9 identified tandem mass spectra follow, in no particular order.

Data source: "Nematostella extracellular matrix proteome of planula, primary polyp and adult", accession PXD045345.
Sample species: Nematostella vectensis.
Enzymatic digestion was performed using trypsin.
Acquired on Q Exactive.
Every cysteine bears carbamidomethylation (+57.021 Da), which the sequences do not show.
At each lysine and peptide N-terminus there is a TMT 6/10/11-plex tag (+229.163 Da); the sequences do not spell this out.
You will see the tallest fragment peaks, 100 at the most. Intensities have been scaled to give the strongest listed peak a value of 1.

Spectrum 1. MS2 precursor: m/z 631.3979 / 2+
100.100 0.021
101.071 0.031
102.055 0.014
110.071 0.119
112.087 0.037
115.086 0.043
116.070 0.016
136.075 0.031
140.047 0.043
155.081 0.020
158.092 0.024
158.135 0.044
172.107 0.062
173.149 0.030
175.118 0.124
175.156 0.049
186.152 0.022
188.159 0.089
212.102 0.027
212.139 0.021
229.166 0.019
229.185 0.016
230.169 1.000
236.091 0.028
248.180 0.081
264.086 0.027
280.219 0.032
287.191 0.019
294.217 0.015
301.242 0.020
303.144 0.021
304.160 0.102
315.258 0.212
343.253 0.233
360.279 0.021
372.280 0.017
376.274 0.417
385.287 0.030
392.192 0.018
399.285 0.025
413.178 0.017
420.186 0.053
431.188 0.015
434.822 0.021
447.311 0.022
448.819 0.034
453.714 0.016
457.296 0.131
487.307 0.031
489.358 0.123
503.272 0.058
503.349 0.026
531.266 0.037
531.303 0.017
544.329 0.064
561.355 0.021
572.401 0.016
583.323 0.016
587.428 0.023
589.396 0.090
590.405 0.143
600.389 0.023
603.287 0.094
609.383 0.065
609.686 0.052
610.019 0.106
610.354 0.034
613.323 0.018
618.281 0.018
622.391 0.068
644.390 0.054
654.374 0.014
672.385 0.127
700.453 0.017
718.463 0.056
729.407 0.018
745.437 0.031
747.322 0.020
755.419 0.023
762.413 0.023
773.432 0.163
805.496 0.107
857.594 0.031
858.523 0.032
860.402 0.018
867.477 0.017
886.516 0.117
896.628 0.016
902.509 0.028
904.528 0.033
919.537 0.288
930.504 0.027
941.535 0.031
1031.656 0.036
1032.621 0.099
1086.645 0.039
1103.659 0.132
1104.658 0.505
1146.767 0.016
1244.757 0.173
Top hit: INSQTIK - 99%
Modified residues: only the fixed ones
Share of listed intensity explained: 50%
Backbone bonds with an ion: 6 of 6
Protein match: Uridylate-specific endoribonuclease (NEMVEDRAFT_v1g248296, A7T024)
Stretches of unproven order: none
Peak assignments:
101.071 → imm. Q
230.169 → whole tag
315.258 → a1
343.253 → b1
376.274 → y1
431.188 → internal NSQT
457.296 → b2
489.358 → y2
544.329 → b3
572.401 → y3-H2O
590.405 → y3
622.391 → precursor-H2O++
644.390 → a4
654.374 → b4-H2O
672.385 → b4
700.453 → y4-H2O
718.463 → y4
745.437 → a5
755.419 → b5-H2O
773.432 → b5
805.496 → y5
858.523 → a6
886.516 → b6
902.509 → y6-NH3
919.537 → y6

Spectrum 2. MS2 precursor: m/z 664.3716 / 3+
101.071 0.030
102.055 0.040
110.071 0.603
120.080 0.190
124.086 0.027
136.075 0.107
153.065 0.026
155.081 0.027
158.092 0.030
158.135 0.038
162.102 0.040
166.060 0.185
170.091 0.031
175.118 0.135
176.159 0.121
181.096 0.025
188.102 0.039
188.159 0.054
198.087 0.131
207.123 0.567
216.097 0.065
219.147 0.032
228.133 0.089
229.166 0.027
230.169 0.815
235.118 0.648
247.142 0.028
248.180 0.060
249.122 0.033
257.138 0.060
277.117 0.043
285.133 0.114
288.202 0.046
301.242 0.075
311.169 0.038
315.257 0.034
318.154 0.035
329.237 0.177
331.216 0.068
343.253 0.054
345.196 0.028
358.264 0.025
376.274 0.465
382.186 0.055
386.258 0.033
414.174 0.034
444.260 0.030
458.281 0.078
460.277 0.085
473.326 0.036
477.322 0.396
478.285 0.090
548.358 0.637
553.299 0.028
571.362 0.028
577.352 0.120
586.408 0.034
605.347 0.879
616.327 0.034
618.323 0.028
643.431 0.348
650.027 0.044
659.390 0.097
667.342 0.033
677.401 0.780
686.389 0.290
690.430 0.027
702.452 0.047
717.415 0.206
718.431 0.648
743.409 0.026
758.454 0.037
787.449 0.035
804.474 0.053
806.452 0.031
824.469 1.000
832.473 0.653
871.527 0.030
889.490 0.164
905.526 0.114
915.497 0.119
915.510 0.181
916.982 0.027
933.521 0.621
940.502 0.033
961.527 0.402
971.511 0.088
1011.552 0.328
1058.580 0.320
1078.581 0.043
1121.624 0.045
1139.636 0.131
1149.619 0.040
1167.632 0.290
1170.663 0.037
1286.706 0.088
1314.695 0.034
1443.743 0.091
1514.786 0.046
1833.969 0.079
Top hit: EFVINTPHFEATK - 99%
Modified residues: only the fixed ones
Share of listed intensity explained: 75%
Backbone bonds with an ion: 11 of 12
Protein match: Acyl-coenzyme A oxidase (NEMVEDRAFT_v1g237514, A7STV6)
Stretches of unproven order: E1-F2
Peak assignments:
102.055 → imm. E
110.071 → imm. H
120.080 → imm. F
188.102 → internal NT-CO
198.087 → internal NT-H2O
207.123 → internal PH-CO
216.097 → internal NT
219.147 → internal FV-CO
228.133 → internal IN
230.169 → whole tag
235.118 → internal PH
247.142 → internal FV
249.122 → internal FE-CO
257.138 → internal HF-CO
277.117 → internal FE
285.133 → internal HF
331.216 → a1
358.264 → y1-H2O
376.274 → y1
382.186 → internal PHF
414.174 → internal HFE
477.322 → y2
478.285 → a2
548.358 → y3
577.352 → a3
605.347 → b3
659.390 → y4-H2O
677.401 → y4
718.431 → b4
743.409 → y11++
804.474 → a5
806.452 → y5-H2O
824.469 → y5
832.473 → b5
905.526 → a6
915.510 → b6-H2O
933.521 → b6
961.527 → y6
1058.580 → y7
1139.636 → a8
1149.619 → b8-H2O
1167.632 → b8
1286.706 → a9
1314.695 → b9
1443.743 → b10
1514.786 → b11

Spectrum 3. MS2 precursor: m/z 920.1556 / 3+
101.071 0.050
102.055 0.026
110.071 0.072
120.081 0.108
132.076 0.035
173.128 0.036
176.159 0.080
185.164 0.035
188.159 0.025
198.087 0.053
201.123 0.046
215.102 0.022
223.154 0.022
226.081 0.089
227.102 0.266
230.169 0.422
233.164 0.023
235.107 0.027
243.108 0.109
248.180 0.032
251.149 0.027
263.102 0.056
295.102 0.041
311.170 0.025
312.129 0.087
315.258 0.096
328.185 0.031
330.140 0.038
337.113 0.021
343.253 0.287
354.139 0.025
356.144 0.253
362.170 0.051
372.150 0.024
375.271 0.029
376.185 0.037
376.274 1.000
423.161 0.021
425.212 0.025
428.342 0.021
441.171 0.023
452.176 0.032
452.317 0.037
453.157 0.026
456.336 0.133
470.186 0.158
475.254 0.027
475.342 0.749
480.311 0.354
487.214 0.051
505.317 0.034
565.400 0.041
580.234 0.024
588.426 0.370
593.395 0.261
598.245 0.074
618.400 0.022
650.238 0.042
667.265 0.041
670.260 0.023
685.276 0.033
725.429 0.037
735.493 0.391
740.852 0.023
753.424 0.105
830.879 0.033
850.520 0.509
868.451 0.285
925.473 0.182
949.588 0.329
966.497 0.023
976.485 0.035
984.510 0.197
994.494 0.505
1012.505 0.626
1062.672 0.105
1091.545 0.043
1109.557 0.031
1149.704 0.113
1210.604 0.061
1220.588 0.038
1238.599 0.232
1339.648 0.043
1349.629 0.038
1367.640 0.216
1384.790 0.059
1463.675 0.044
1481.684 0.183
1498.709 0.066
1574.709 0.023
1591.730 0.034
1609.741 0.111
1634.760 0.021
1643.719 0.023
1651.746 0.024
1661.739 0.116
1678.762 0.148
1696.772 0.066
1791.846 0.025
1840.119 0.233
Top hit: IHICDGSPEENQSLVDFLVK - 99%
Modified residues: only the fixed ones
Share of listed intensity explained: 86%
Backbone bonds with an ion: 19 of 19
Protein match: phosphoenolpyruvate carboxykinase (GTP) (NEMVEDRAFT_v1g103590, A7S418)
Stretches of unproven order: none
Peak assignments:
101.071 → imm. Q
102.055 → imm. E
110.071 → imm. H
120.081 → imm. F
173.128 → internal SL-CO
201.123 → internal SL
215.102 → internal VD
223.154 → internal HI-CO
227.102 → internal PE
230.169 → whole tag
235.107 → internal DF-CO
243.108 → internal NQ
251.149 → internal HI
263.102 → internal DF
312.129 → internal NQS-H2O
315.258 → a1
328.185 → internal LVD
330.140 → internal NQS
343.253 → b1
354.139 → internal ENQ-H2O
356.144 → internal PEE
362.170 → internal VDF
372.150 → internal ENQ
376.185 → internal DFL
376.274 → y1
452.317 → a2
470.186 → internal PEEN
475.254 → internal LVDF
475.342 → y2
480.311 → b2
565.400 → a3
588.426 → y3
593.395 → b3
598.245 → internal PEENQ
685.276 → internal PEENQS
725.429 → a4
735.493 → y4
753.424 → b4
850.520 → y5
868.451 → b5
925.473 → b6
949.588 → y6
984.510 → a7
994.494 → b7-H2O
1012.505 → b7
1062.672 → y7
1091.545 → b8-H2O
1109.557 → b8
1149.704 → y8
1210.604 → a9
1220.588 → b9-H2O
1238.599 → b9
1339.648 → a10
1349.629 → b10-H2O
1367.640 → b10
1463.675 → b11-H2O
1481.684 → b11
1591.730 → b12-H2O
1609.741 → b12
1678.762 → b13-H2O
1696.772 → b13
1791.846 → b14-H2O

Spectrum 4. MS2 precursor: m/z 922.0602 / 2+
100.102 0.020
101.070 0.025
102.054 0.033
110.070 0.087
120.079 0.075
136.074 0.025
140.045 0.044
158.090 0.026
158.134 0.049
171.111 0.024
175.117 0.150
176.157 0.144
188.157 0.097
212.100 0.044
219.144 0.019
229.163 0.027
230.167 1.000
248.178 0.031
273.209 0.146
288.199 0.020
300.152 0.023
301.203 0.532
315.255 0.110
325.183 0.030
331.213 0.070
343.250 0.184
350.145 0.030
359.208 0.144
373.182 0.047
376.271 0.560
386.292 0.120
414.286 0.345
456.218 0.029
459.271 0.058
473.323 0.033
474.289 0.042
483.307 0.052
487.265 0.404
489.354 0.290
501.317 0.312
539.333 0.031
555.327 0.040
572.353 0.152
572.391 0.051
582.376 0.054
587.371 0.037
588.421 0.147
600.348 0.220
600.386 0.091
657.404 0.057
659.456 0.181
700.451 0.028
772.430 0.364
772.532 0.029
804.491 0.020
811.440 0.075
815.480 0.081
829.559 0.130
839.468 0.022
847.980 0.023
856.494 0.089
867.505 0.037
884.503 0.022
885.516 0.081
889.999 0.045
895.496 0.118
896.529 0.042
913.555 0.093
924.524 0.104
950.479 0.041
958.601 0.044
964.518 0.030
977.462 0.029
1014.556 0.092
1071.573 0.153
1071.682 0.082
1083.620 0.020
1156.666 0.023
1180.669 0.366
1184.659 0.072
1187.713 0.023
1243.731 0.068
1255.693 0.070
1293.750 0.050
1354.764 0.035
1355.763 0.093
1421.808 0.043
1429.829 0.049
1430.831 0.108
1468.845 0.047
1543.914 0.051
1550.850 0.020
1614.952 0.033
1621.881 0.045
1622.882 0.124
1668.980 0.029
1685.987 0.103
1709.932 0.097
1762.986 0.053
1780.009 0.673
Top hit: AISVGDLEGIAVIK - 99%
Modified residues: only the fixed ones
Share of listed intensity explained: 50%
Backbone bonds with an ion: 13 of 13
Stretches of unproven order: none
Peak assignments:
102.054 → imm. E
230.167 → whole tag
273.209 → a1
300.152 → internal LEG
301.203 → b1
376.271 → y1
386.292 → a2
414.286 → b2
473.323 → a3
483.307 → b3-H2O
489.354 → y2
501.317 → b3
572.391 → a4
582.376 → b4-H2O
588.421 → y3
600.386 → b4
657.404 → b5
659.456 → y4
772.430 → b6
829.559 → y6
867.505 → b7-H2O
885.516 → b7
958.601 → y7
1014.556 → b8
1071.573 → b9
1071.682 → y8
1156.666 → a10
1184.659 → b10
1243.731 → y10
1255.693 → b11
1354.764 → b12
1429.829 → y12

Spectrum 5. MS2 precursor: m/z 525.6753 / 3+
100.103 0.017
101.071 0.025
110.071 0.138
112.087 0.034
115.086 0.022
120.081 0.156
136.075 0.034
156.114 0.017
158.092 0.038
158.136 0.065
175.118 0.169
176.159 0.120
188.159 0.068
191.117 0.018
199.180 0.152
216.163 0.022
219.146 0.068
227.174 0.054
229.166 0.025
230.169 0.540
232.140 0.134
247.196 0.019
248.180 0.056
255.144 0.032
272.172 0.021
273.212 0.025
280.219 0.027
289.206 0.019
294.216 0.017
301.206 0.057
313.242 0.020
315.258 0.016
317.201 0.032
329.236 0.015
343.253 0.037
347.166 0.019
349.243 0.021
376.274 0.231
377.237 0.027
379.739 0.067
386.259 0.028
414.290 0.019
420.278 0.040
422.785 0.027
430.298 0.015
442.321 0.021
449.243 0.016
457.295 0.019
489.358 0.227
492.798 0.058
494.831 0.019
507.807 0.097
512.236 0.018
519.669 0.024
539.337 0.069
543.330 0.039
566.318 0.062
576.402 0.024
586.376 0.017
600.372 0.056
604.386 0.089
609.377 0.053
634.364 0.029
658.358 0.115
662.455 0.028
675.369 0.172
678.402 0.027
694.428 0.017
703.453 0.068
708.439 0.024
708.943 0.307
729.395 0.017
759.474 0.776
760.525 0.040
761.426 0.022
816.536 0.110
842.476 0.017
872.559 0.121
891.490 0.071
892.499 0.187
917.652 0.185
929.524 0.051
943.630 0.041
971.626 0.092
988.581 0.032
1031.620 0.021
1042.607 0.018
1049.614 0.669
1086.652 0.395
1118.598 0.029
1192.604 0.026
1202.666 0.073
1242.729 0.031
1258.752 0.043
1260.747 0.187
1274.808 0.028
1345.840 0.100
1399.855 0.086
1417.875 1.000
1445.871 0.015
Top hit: ALEDAIKK - 90%
Modified residues: only the fixed ones
Share of listed intensity explained: 15%
Backbone bonds with an ion: 7 of 7
Protein match: Thioredoxin-like protein 1 (NEMVEDRAFT_v1g165919, A7S3A4)
Stretches of unproven order: none
Peak assignments:
230.169 → whole tag
273.212 → a1
301.206 → b1
376.274 → y1
414.290 → b2
519.669 → precursor-H2O+++
543.330 → b3
600.372 → b7++
658.358 → b4
729.395 → b5
842.476 → b6
917.652 → y4
1274.808 → y7

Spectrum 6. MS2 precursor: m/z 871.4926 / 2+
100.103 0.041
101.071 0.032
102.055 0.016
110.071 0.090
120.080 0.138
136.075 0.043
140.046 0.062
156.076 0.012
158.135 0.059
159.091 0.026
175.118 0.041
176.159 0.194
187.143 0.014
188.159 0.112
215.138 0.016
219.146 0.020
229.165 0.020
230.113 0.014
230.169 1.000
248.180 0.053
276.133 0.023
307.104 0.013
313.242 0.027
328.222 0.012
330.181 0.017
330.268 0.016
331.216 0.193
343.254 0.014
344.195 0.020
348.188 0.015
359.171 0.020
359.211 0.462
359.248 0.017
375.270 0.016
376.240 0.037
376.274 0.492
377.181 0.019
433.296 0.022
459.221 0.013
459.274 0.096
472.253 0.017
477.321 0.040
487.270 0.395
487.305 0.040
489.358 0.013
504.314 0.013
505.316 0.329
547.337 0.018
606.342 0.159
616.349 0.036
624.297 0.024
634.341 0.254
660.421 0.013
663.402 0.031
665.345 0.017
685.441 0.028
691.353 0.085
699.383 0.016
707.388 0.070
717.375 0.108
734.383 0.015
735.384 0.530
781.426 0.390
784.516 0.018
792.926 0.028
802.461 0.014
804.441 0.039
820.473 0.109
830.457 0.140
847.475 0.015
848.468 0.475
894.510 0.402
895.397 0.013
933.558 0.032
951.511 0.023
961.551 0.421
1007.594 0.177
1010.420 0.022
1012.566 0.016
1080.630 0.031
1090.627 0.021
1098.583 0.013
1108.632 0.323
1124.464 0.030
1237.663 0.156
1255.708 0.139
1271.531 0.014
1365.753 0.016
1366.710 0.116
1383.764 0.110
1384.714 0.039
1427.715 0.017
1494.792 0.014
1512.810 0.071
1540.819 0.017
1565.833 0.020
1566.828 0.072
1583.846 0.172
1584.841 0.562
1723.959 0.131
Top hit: EQFTILFEEK - 99%
Modified residues: only the fixed ones
Share of listed intensity explained: 70%
Backbone bonds with an ion: 8 of 9
Protein match: Signal transducer and activator of transcription (NEMVEDRAFT_v1g241935, A7S084)
Stretches of unproven order: F7-E8
Peak assignments:
101.071 → imm. Q
102.055 → imm. E
120.080 → imm. F
187.143 → internal TI-CO
215.138 → internal TI
230.169 → whole tag
276.133 → internal QF
328.222 → internal TIL
331.216 → a1
359.171 → internal QFT-H2O
359.211 → b1
359.248 → y1-NH3
376.274 → y1
377.181 → internal QFT
459.274 → a2
487.270 → b2
487.305 → y2-H2O
505.316 → y2
606.342 → a3
616.349 → y3-H2O
634.341 → b3
707.388 → a4
717.375 → b4-H2O
735.384 → b4
781.426 → y4
820.473 → a5
830.457 → b5-H2O
848.468 → b5
894.510 → y5
933.558 → a6
961.551 → b6
1007.594 → y6
1237.663 → b8
1255.708 → y8
1365.753 → y9-H2O
1366.710 → b9
1383.764 → y9

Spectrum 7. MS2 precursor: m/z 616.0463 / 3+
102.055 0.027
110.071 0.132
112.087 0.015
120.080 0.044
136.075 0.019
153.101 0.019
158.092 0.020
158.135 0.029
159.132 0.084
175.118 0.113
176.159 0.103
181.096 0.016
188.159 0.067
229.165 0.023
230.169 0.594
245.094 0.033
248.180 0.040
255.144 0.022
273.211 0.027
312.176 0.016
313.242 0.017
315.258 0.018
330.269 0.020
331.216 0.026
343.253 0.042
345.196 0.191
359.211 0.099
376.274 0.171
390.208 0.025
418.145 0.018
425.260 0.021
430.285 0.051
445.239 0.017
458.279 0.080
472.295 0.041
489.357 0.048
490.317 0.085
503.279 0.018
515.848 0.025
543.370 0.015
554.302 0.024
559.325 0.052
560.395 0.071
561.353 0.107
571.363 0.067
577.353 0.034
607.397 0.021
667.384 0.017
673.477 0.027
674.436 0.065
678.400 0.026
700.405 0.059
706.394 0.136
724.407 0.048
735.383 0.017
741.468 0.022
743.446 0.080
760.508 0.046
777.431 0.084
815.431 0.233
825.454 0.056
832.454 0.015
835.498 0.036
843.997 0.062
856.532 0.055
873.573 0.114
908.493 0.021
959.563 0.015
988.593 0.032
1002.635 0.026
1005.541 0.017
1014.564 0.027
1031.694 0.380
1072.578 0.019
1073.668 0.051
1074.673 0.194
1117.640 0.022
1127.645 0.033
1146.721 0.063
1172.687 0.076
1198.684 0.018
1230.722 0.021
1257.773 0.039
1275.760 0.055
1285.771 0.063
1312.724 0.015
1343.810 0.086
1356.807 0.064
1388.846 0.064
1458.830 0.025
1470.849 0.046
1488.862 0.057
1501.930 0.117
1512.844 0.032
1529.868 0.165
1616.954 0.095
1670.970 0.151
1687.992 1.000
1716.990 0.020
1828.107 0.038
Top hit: DLLEDKLANK - 99%
Modified residues: only the fixed ones
Share of listed intensity explained: 38%
Backbone bonds with an ion: 9 of 9
Stretches of unproven order: none
Peak assignments:
102.055 → imm. E
230.169 → whole tag
345.196 → b1
376.274 → y1
430.285 → a2
458.279 → b2
490.317 → y2
543.370 → a3
561.353 → y3
571.363 → b3
674.436 → y4
700.405 → b4
815.431 → b5
1031.694 → y5
1146.721 → y6
1172.687 → b6
1257.773 → a7
1275.760 → y7
1285.771 → b7
1356.807 → b8
1388.846 → y8
1470.849 → b9
1501.930 → y9

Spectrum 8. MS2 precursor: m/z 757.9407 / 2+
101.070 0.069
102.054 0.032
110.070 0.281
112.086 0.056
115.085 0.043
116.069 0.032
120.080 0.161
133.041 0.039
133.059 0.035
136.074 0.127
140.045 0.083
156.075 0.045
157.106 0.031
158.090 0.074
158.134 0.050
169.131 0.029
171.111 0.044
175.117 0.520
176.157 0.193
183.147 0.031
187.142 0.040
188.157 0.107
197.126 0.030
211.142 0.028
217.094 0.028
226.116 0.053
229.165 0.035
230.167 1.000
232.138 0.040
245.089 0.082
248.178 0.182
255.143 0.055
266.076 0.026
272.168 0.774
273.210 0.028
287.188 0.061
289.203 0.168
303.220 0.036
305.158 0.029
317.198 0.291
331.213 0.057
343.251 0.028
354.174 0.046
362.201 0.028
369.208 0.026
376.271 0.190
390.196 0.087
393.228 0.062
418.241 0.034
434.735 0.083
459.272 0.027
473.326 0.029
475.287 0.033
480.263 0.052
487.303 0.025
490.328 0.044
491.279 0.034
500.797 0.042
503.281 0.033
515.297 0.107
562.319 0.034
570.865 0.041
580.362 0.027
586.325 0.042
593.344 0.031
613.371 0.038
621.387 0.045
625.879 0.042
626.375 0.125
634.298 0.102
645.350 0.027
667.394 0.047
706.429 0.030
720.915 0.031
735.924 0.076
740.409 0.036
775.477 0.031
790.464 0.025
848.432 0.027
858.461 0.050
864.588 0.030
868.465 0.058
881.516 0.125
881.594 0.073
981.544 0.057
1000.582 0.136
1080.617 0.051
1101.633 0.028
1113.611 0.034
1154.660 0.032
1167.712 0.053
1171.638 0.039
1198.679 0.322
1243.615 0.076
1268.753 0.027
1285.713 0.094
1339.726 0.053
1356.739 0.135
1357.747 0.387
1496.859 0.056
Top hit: SPTPQQLVLFR - 99%
Modified residues: only the fixed ones
Share of listed intensity explained: 38%
Backbone bonds with an ion: 8 of 10
Protein match: ANKLE2 third alpha/beta domain-containing protein (NEMVEDRAFT_v1g97511, A7RY12)
Stretches of unproven order: P4-Q5, L9-F10
Peak assignments:
101.070 → imm. Q
112.086 → imm. R-NH3
120.080 → imm. F
157.106 → y1-H2O
158.090 → y1-NH3
175.117 → y1
230.167 → whole tag
289.203 → a1
305.158 → y2-NH3
317.198 → b1
354.174 → internal PQQ
418.241 → y3-NH3
487.303 → a3
500.797 → y8++
515.297 → b3
740.409 → b5
775.477 → y6
868.465 → b6
981.544 → b7
1000.582 → y8
1080.617 → b8
1101.633 → y9
1198.679 → y10

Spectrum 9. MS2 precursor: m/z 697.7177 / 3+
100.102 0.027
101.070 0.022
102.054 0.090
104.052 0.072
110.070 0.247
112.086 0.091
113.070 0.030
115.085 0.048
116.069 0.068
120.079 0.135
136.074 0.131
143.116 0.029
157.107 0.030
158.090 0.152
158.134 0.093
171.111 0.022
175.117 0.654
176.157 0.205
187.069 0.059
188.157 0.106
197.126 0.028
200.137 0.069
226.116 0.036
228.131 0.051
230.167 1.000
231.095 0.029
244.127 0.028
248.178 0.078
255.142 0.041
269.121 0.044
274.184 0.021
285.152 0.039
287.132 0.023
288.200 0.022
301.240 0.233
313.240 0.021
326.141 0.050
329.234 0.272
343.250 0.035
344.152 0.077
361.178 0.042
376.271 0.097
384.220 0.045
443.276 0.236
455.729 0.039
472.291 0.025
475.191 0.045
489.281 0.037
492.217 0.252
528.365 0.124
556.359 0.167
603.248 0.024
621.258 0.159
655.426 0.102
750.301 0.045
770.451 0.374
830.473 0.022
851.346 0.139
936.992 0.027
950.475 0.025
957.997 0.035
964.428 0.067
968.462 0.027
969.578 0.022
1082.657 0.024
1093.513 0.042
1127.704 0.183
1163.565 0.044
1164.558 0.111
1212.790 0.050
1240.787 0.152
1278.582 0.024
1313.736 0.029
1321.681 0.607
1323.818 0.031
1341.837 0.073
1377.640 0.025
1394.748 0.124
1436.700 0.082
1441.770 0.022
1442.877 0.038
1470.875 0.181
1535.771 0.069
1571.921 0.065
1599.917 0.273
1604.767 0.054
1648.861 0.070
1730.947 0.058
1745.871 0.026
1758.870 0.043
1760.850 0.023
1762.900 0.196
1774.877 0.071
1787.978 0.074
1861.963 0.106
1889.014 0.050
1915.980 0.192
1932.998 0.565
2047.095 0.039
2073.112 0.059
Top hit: VNIVDKITEEMGER - 99%
Modified residues: only the fixed ones
Share of listed intensity explained: 65%
Backbone bonds with an ion: 13 of 13
Protein match: Integrin beta (NEMVEDRAFT_v1g123281, A7SM23)
Stretches of unproven order: none
Peak assignments:
102.054 → imm. E
104.052 → imm. M
112.086 → imm. R-NH3
157.107 → y1-H2O
158.090 → y1-NH3
175.117 → y1
187.069 → internal GE
200.137 → internal NI-CO
228.131 → internal NI
230.167 → whole tag
231.095 → internal TE
287.132 → y2-NH3
301.240 → a1
329.234 → b1
344.152 → y3-NH3
361.178 → y3
443.276 → b2
475.191 → y4-NH3
492.217 → y4
528.365 → a3
556.359 → b3
603.248 → y5-H2O
621.258 → y5
655.426 → b4
750.301 → y6
770.451 → b5
851.346 → y7
964.428 → y8
1127.704 → b6
1212.790 → a7
1240.787 → b7
1321.681 → y9
1323.818 → b8-H2O
1341.837 → b8
1436.700 → y10
1442.877 → a9
1470.875 → b9
1535.771 → y11
1571.921 → a10
1599.917 → b10
1648.861 → y12
1730.947 → b11
1745.871 → y13-NH3
1762.900 → y13
1787.978 → b12